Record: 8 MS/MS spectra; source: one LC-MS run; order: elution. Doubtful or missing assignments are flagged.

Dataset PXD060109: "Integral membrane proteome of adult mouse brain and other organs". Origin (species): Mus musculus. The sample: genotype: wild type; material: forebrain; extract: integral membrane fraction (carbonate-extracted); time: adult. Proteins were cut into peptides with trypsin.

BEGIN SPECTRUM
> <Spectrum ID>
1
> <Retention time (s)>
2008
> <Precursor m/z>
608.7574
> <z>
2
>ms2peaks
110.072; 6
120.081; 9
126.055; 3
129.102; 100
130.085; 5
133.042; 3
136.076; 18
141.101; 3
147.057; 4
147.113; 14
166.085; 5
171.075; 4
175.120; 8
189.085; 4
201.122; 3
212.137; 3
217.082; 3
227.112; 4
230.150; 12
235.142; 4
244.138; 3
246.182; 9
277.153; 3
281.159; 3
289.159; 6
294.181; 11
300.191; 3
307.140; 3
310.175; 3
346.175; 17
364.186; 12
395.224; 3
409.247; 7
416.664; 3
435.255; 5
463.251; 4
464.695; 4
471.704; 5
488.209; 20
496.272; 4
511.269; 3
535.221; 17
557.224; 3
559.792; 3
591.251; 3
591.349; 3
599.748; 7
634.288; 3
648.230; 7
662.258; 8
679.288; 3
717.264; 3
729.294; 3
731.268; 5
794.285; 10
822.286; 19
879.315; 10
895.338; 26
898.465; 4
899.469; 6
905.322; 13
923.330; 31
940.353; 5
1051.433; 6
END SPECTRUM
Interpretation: SREDC(pam)C(cam)TKF
Posterior probability: 90%
Error: -0.8 ppm
Backbone bonds with an ion: 6 of 8
Measured neutral mass: 1215.500 Da
Fragment assignments: 120.081 = Imm-F | 133.042 = Imm-C(cam) | 166.085 = y1 | 227.112 = b2-NH3 | 244.138 = b2 | 277.153 = y2-NH3 | 294.181 = y2 | 395.224 = y3 | 488.209 = b4 | 599.748 = p-H2O(2+) | 662.258 = b5 | 729.294 = y5 | 794.285 = a6 | 822.286 = b6 | 895.338 = a7 | 905.322 = b7-H2O | 923.330 = b7 | 1051.433 = b8

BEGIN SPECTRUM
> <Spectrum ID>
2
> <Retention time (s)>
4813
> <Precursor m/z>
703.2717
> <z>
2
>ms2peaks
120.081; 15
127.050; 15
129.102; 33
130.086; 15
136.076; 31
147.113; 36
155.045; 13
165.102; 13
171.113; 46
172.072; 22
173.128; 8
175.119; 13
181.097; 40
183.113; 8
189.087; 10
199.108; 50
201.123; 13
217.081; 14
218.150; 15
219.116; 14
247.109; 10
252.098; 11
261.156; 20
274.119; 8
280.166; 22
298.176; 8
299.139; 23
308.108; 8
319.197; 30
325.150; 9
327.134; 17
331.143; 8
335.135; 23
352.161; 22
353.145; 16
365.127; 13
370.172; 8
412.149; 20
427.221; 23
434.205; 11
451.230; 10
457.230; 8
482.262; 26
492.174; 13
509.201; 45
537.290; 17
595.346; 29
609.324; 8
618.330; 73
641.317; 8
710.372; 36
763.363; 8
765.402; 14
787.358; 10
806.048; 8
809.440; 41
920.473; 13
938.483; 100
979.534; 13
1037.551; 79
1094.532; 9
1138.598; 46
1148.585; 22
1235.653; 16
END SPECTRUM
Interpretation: FC(cam)GLC(cam)VC(cam)PC(triox)NK
Posterior probability: 40%
Measured neutral mass: 1404.529 Da
Fragment assignments: 120.081 = Imm-F | 129.102 = y1-H2O | 130.086 = y1-NH3 | 147.113 = y1 | 261.156 = y2 | 308.108 = b2 | 365.127 = b3 | 412.149 = y3 | 492.174 = y4-NH3 | 509.201 = y4

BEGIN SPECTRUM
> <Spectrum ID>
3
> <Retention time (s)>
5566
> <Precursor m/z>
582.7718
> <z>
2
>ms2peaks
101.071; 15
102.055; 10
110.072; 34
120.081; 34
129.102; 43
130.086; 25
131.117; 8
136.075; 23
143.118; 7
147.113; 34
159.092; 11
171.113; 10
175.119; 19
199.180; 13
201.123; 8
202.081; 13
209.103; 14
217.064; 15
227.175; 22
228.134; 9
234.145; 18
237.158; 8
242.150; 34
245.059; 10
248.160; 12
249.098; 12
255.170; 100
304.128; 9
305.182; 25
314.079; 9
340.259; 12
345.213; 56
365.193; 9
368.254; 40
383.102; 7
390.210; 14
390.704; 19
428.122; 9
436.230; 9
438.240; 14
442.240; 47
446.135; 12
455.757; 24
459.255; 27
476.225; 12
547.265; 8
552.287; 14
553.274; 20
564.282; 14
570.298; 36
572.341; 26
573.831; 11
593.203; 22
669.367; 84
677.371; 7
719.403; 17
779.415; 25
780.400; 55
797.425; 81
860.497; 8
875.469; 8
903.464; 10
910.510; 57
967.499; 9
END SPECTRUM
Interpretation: C(cam)TSN(-nh3)FLNPTK
Posterior probability: 50%
Measured neutral mass: 1163.529 Da
Fragment assignments: 120.081 = Imm-F | 129.102 = y1-H2O | 130.086 = y1-NH3 | 147.113 = y1 | 248.160 = y2 | 345.213 = y3 | 428.122 = b4-H2O | 446.135 = b4 | 459.255 = y4 | 572.341 = y5 | 593.203 = b5 | 719.403 = y6 | 903.464 = y8

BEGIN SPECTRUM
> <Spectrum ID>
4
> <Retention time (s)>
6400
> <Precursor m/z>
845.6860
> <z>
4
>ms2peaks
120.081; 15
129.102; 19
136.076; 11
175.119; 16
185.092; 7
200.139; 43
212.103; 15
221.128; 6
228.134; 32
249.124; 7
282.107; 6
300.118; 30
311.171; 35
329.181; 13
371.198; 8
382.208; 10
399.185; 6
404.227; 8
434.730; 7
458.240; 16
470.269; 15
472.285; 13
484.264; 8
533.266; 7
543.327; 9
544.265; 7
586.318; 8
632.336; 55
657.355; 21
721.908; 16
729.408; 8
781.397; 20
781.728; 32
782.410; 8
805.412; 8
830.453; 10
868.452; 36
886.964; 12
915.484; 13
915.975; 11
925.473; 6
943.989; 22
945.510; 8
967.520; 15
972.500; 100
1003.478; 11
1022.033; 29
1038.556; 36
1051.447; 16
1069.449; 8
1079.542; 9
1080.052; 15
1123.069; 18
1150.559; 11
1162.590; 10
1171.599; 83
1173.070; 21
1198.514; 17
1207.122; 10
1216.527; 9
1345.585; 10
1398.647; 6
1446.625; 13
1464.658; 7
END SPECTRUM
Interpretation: IKTDGAAPNVAPSDVGGGGGTN(deam)RELTITWAPLSR
Posterior probability: 95%
Error: -0.6 ppm
Backbone bonds with an ion: 18 of 33
Measured neutral mass: 3378.715 Da
Fragment assignments: 175.119 = y1 | 185.092 = internal PS | 212.103 = internal PN | 228.134 = y4-NH3(2+) | 282.107 = internal PSD-H2O | 300.118 = internal PSD | 311.171 = internal PNV | 329.181 = b7(2+) | 382.208 = internal APNV | 399.185 = internal PSDV | 434.730 = b9(2+) | 472.285 = y4 | 484.264 = b10(2+) | 543.327 = y5 | 586.318 = b6 | 657.355 = b7 | 721.908 = y12(2+) | 729.408 = y6 | 781.397 = y23(3+) | 781.728 = y23(3+)+i | 830.453 = y7 | 868.452 = b9 | 886.964 = y16(2+) | 915.484 = y17(2+) | 943.989 = y18(2+) | 967.520 = b10 | 972.500 = y19(2+) | 1022.033 = y20(2+) | 1038.556 = b11 | 1079.542 = y21(2+) | 1080.052 = y21(2+)+i | 1123.069 = y22(2+) | 1162.590 = y23-H2O(2+) | 1171.599 = y23(2+)

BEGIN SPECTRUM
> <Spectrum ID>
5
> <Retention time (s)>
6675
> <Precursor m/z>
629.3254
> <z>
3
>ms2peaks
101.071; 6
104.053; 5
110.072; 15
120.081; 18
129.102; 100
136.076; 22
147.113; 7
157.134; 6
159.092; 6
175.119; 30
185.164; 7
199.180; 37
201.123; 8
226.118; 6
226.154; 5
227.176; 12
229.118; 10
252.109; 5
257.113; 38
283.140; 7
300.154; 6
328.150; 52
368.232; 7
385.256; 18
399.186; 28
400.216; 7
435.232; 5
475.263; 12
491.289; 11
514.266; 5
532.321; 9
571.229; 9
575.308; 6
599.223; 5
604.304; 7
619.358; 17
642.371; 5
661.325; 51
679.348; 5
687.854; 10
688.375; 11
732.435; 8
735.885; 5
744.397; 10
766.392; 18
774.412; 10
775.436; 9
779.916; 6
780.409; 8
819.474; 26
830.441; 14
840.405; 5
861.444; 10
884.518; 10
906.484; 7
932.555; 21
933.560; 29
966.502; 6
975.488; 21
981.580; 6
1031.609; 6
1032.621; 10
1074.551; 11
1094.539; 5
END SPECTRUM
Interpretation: (fo)-DLAALGDKVNSLGETAQR
Posterior probability: 85%
Error: +0.1 ppm
Backbone bonds with an ion: 12 of 17
Measured neutral mass: 1884.954 Da
Fragment assignments: 101.071 = Imm-Q | 175.119 = y1 | 229.118 = a2 | 257.113 = b2 | 300.154 = a3 | 328.150 = b3 | 399.186 = b4 | 475.263 = y4 | 604.304 = y5 | 661.325 = y6 | 679.348 = y13-NH3(2+) | 687.854 = y13(2+) | 735.885 = y14-NH3(2+) | 744.397 = y14(2+) | 774.412 = y7 | 779.916 = y15(2+) | 861.444 = y8 | 975.488 = y9 | 1074.551 = y10 | 1094.539 = b11-H2O

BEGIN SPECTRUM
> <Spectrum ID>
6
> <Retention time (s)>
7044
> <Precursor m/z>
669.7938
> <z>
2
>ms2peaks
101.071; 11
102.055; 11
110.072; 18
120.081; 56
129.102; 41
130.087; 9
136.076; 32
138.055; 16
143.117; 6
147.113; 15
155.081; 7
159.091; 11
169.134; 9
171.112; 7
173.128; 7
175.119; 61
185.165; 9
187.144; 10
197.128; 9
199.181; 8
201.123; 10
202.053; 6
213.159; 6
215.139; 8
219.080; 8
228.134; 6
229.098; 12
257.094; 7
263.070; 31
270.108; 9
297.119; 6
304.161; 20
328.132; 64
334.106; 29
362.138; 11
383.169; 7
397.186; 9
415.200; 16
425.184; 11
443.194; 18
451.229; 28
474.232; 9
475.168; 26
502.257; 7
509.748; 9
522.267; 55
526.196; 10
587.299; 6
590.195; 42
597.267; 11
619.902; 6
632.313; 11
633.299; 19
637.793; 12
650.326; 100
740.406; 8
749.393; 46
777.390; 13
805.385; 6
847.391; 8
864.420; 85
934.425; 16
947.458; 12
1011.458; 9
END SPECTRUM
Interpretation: C(pyrocam)LAM(ox)DVQAFER
Posterior probability: 75%
Measured neutral mass: 1337.573 Da
Fragment assignments: 101.071 = Imm-Q | 102.055 = Imm-E | 120.081 = Imm-F | 175.119 = y1 | 219.080 = internal AM(ox) | 228.134 = internal VQ | 229.098 = a2 | 257.094 = b2 | 263.070 = internal M(ox)D | 304.161 = y2 | 328.132 = b3 | 334.106 = internal AM(ox)D | 362.138 = internal M(ox)DV | 451.229 = y3 | 475.168 = b4 | 522.267 = y4 | 526.196 = b5-CH4SO | 590.195 = b5 | 632.313 = y5-H2O | 633.299 = y5-NH3 | 637.793 = p-CH4SO(2+) | 650.326 = y5 | 749.393 = y6 | 847.391 = y7-NH3 | 864.420 = y7 | 947.458 = y8-CH4SO | 1011.458 = y8

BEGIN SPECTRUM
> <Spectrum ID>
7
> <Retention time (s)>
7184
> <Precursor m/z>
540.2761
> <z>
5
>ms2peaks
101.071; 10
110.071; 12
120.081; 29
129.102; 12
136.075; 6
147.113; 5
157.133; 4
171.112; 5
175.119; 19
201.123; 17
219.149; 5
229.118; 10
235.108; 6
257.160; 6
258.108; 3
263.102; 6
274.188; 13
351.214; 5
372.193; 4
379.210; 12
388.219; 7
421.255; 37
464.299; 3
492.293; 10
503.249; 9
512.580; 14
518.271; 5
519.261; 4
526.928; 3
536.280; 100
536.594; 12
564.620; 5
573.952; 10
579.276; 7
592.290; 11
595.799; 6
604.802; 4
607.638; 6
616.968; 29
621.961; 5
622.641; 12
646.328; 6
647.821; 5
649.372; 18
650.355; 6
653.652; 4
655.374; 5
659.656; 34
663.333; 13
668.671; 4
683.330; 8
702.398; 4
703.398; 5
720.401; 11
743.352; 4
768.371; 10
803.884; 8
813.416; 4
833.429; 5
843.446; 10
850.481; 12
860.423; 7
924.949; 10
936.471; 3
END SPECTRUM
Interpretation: LGAHILDSC(cam)SKDTHALEQALDFVR selected as M+1
Posterior probability: 99%
Backbone bonds with an ion: 14 of 23
Measured neutral mass: 2696.344 Da (M+1 peak)
Fragment assignments: 101.071 = Imm-Q | 110.071 = Imm-H | 120.081 = Imm-F | 171.112 = b2 | 175.119 = y1 | 201.123 = internal LD-CO | 229.118 = internal LD | 235.108 = internal DF-CO | 257.160 = y2-NH3 | 258.108 = internal EQ | 263.102 = internal DF | 274.188 = y2 | 351.214 = a4 | 379.210 = b4 | 421.255 = y3 | 464.299 = a5 | 492.293 = b5 | 512.580 = b14(3+) | 518.271 = y4-H2O | 519.261 = y4-NH3 | 536.280 = y4 | 573.952 = b16(3+) | 616.968 = b17(3+) | 649.372 = y5 | 659.656 = b18(3+) | 683.330 = b19(3+) | 702.398 = b7-H2O | 703.398 = b7-H2O+i | 720.401 = b7 | 768.371 = b14(2+) | 803.884 = b15(2+) | 813.416 = y14-NH3(2+) | 860.423 = b16(2+) | 924.949 = b17(2+)

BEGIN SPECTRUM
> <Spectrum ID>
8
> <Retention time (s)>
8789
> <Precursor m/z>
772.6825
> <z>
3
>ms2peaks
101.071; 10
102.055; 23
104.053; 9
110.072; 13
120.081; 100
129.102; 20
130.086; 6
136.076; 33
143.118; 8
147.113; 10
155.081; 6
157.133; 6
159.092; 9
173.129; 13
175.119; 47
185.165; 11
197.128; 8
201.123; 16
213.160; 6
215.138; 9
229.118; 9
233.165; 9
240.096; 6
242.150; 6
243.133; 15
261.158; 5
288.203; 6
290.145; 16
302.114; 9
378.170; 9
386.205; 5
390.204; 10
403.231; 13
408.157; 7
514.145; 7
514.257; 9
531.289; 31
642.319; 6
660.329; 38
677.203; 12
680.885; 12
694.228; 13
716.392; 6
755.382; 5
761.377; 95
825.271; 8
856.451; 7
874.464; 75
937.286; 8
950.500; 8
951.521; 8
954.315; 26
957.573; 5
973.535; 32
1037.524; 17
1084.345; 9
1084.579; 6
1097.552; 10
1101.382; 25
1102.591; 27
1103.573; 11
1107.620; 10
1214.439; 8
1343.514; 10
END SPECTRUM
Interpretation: N(deam)GDENYMEFLEVLTEQLDR
Posterior probability: 80%
Runners-up: NGDEN(deam)YMEFLEVLTEQLDR (confidence 10%)
Measured neutral mass: 2315.026 Da
Fragment assignments (best match): 101.071 = Imm-Q | 102.055 = Imm-E | 104.053 = Imm-M | 120.081 = Imm-F | 136.076 = Imm-Y | 175.119 = y1 | 185.165 = internal VL-CO | 197.128 = internal LT-H2O | 201.123 = internal EV-CO | 213.160 = internal VL | 215.138 = internal LT | 229.118 = internal EV | 233.165 = internal FL-CO | 242.150 = internal QL | 243.133 = internal LE | 261.158 = internal FL | 290.145 = y2 | 386.205 = y3-NH3 | 390.204 = internal EFL | 403.231 = y3 | 408.157 = internal MEF | 514.145 = b5-NH3 | 514.257 = y4-NH3 | 531.289 = y4 | 642.319 = y5-H2O | 660.329 = y5 | 677.203 = b6-NH3 | 694.228 = b6 | 761.377 = y6 | 825.271 = b7 | 856.451 = y7-H2O | 874.464 = y7 | 937.286 = b8-NH3 | 954.315 = b8 | 973.535 = y8 | 1084.345 = b9-NH3 | 1101.382 = b9 | 1343.514 = b11